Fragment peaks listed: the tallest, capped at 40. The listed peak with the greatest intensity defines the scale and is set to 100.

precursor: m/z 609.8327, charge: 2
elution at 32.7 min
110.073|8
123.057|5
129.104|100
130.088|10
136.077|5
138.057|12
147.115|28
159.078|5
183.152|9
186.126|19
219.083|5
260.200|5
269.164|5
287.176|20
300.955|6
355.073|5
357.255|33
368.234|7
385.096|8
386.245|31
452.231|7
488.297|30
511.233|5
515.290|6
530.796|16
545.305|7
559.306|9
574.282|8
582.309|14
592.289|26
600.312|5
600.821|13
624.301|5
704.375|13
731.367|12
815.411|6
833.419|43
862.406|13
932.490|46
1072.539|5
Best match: TGKVETDMPIK
Confidence in the match: 0.99
Lower-ranked matches: none in contention
PTMs: none | Theoretical neutral mass: 1217.6326 Da | Precursor error: +15.0 ppm | Backbone bonds with an ion: 9 of 10 | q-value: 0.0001 | Protein: Multidrug ABC transporter ATP-binding protein (CKN69_10305, A0A7Z8CXA4) | Protein's organism: Carnobacterium divergens | Residues the ladder does not order: T6-D7
Labelled peaks: 129.104 = y1-H2O, 932.490 = y8, 833.419 = y7, 357.255 = y3, 386.245 = b4, 488.297 = y4, 147.115 = y1, 287.176 = b3, 186.126 = int. GK, 530.796 = y9^2, 862.406 = b8, 600.821 = precursor-H2O^2, 704.375 = y6, 731.367 = b7, 130.088 = y1-NH3, 559.306 = y10^2, 368.234 = b4-H2O, 515.290 = b5, 815.411 = y7-H2O, 260.200 = y2, 159.078 = b2, 269.164 = b3-H2O

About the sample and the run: Recorded for this sample: material: bacterial cells; medium: meat simulation medium; time: exponential growth phase. Proteolytic enzyme: trypsin. Fragment spectra were generated by HCD and measured on Q Exactive HF-X.